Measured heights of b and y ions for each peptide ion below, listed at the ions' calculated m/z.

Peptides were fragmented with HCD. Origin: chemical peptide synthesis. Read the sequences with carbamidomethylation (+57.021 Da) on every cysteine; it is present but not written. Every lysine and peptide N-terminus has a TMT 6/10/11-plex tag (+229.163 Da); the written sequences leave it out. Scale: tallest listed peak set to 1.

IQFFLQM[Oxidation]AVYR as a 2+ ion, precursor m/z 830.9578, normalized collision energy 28
175.119 -- 0.400 [y1]
338.182 -- 0.120 [y2]
343.254 -- 1.000 [b1]
437.251 -- 0.060 [y3]
471.313 -- 0.500 [b2]
508.288 -- 0.060 [y4]
618.381 -- 0.260 [b3]
655.323 -- 0.060 [y5]
765.450 -- 0.240 [b4]
783.382 -- 0.090 [y6]
878.534 -- 0.230 [b5]
896.466 -- 0.090 [y7]
1006.592 -- 0.120 [b6]
1043.534 -- 0.070 [y8]
1190.603 -- 0.120 [y9]
1224.665 -- 0.070 [b8]
1318.661 -- 0.170 [y10]
1486.797 -- 0.050 [b10]

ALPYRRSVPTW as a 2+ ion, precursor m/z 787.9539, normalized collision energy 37
205.097 -- 0.105 [y1]
301.207 -- 1.000 [b1]
306.145 -- 0.211 [y2]
403.198 -- 0.421 [y3]
414.291 -- 0.842 [b2]
493.809 -- 0.158 [b6++]
537.325 -- 0.105 [b7++]
581.312 -- 0.105 [y9++]
586.859 -- 0.263 [b8++]
635.385 -- 0.053 [b9++]
637.854 -- 0.105 [y10++]
674.407 -- 0.158 [b4]
685.909 -- 0.263 [b10++]
745.399 -- 0.211 [y6]
830.509 -- 0.105 [b5]
1161.616 -- 0.105 [y9]

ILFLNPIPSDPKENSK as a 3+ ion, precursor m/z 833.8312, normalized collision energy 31
343.254 -- 0.070 [b1]
376.276 -- 0.010 [y1]
456.338 -- 0.070 [b2]
577.351 -- 0.020 [y3]
580.856 -- 1.000 [y6++]
603.407 -- 0.090 [b3]
638.369 -- 0.010 [y7++]
706.393 -- 0.010 [y4]
716.491 -- 0.090 [b4]
730.411 -- 0.160 [y9++]
830.534 -- 0.160 [b5]
835.480 -- 0.080 [y11++]
892.501 -- 0.030 [y12++]
927.586 -- 0.010 [b6]
949.043 -- 0.020 [y13++]
1022.578 -- 0.020 [y14++]
1040.671 -- 0.050 [b7]
1079.120 -- 0.020 [y15++]
1160.704 -- 0.030 [y6]
1339.782 -- 0.090 [b10]
1459.816 -- 0.070 [y9]

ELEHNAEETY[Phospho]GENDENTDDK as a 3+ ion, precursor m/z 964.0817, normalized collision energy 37
359.213 -- 0.120 [b1]
369.703 -- 0.550 [b4++]
376.276 -- 0.750 [y1]
426.724 -- 1.000 [b5++]
462.243 -- 0.460 [b6++]
472.297 -- 0.110 [b2]
491.303 -- 0.400 [y2]
526.764 -- 0.580 [b7++]
591.285 -- 0.190 [b8++]
601.339 -- 0.630 [b3]
606.330 -- 0.270 [y3]
641.809 -- 0.070 [b9++]
707.377 -- 0.270 [y4]
738.398 -- 0.310 [b4]
791.835 -- 0.110 [b11++]
821.420 -- 0.200 [y5]
852.441 -- 0.260 [b5]
923.478 -- 0.180 [b6]
950.463 -- 0.200 [y6]
1052.521 -- 0.220 [b7]
1065.490 -- 0.130 [y7]
1179.533 -- 0.100 [y8]
1181.564 -- 0.090 [b8]

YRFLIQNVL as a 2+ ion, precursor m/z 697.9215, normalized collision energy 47
132.102 -- 0.250 [y1]
231.170 -- 0.219 [y2]
393.234 -- 0.656 [b1]
405.247 -- 0.875 [b4++]
461.789 -- 0.531 [b5++]
525.819 -- 1.000 [b6++]
549.335 -- 0.594 [b2]
582.840 -- 0.281 [b7++]
696.403 -- 0.406 [b3]
809.487 -- 0.719 [b4]
922.571 -- 0.563 [b5]
1050.630 -- 0.219 [b6]
1164.673 -- 0.281 [b7]

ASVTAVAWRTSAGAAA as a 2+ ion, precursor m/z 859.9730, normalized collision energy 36
161.092 -- 0.130 [y2]
232.129 -- 0.010 [y3]
289.151 -- 0.030 [y4]
301.207 -- 1.000 [b1]
360.188 -- 0.020 [y5]
388.239 -- 0.960 [b2]
447.220 -- 0.020 [y6]
487.308 -- 0.540 [b3]
548.267 -- 0.040 [y7]
586.343 -- 0.310 [b9++]
588.355 -- 0.460 [b4]
636.867 -- 0.060 [b10++]
659.393 -- 0.740 [b5]
680.383 -- 0.090 [b11++]
704.369 -- 0.090 [y8]
715.901 -- 0.100 [b12++]
744.412 -- 0.180 [b13++]
758.461 -- 0.870 [b6]
779.931 -- 0.360 [b14++]
815.449 -- 0.350 [b15++]
829.498 -- 0.830 [b7]
890.448 -- 0.190 [y9]
961.485 -- 0.280 [y10]
1015.577 -- 0.140 [b8]
1060.553 -- 0.230 [y11]
1131.591 -- 0.250 [y12]
1232.638 -- 0.470 [y13]
1331.707 -- 0.170 [y14]
1418.739 -- 0.380 [y15]

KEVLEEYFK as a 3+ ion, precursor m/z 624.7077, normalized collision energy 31
262.176 -- 0.030 [y2++]
294.218 -- 0.070 [b1++]
343.707 -- 0.030 [y3++]
358.739 -- 0.480 [b2++]
376.276 -- 0.260 [y1]
408.273 -- 0.610 [b3++]
464.815 -- 0.580 [b4++]
523.344 -- 0.540 [y2]
529.337 -- 0.700 [b5++]
587.428 -- 0.020 [b1]
593.858 -- 1.000 [b6++]
675.389 -- 0.510 [b7++]
686.407 -- 0.480 [y3]
716.471 -- 0.040 [b2]
748.924 -- 0.120 [b8++]
815.450 -- 0.340 [y4]
928.623 -- 0.050 [b4]
944.493 -- 0.350 [y5]
1057.577 -- 0.260 [y6]
1156.645 -- 0.090 [y7]
1186.708 -- 0.090 [b6]
1285.688 -- 0.040 [y8]
1349.772 -- 0.040 [b7]
1496.840 -- 0.020 [b8]

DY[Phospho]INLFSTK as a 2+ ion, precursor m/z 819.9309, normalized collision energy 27
345.197 -- 0.670 [b1]
376.276 -- 0.800 [y1]
477.323 -- 0.560 [y2]
564.355 -- 1.000 [y3]
588.227 -- 0.260 [b2]
701.311 -- 0.420 [b3]
711.424 -- 0.700 [y4]
815.354 -- 0.400 [b4]
824.508 -- 0.320 [y5]
928.438 -- 0.500 [b5]
938.551 -- 0.370 [y6]
1051.635 -- 0.070 [y7]
1075.506 -- 0.370 [b6]
1294.665 -- 0.130 [y8]

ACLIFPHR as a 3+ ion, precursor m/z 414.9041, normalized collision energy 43
175.119 -- 0.400 [y1]
205.119 -- 0.040 [y3++]
301.207 -- 0.330 [b1]
312.178 -- 0.120 [y2]
461.238 -- 1.000 [b2]
556.299 -- 0.120 [y4]
574.322 -- 0.280 [b3]
669.383 -- 0.020 [y5]
687.406 -- 0.030 [b4]

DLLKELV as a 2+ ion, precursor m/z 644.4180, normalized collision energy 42
118.086 -- 0.020 [y1]
231.170 -- 0.100 [y2]
345.197 -- 1.000 [b1]
458.281 -- 0.650 [b2]
464.815 -- 0.270 [b4++]
529.337 -- 0.830 [b5++]
571.365 -- 0.600 [b3]
585.879 -- 0.200 [b6++]
717.471 -- 0.290 [y4]
830.555 -- 0.150 [y5]
943.639 -- 0.170 [y6]

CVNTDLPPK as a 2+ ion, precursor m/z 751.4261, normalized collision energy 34
376.276 -- 0.430 [y1]
390.201 -- 0.350 [b1]
473.328 -- 0.240 [y2]
489.269 -- 0.160 [b2]
570.381 -- 1.000 [y3]
603.312 -- 0.140 [b3]
683.465 -- 0.380 [y4]
704.360 -- 0.070 [b4]
798.492 -- 0.050 [y5]
819.387 -- 0.960 [b5]
899.540 -- 0.050 [y6]
932.471 -- 0.400 [b6]
1013.583 -- 0.050 [y7]
1029.524 -- 0.030 [b7]
1112.651 -- 0.040 [y8]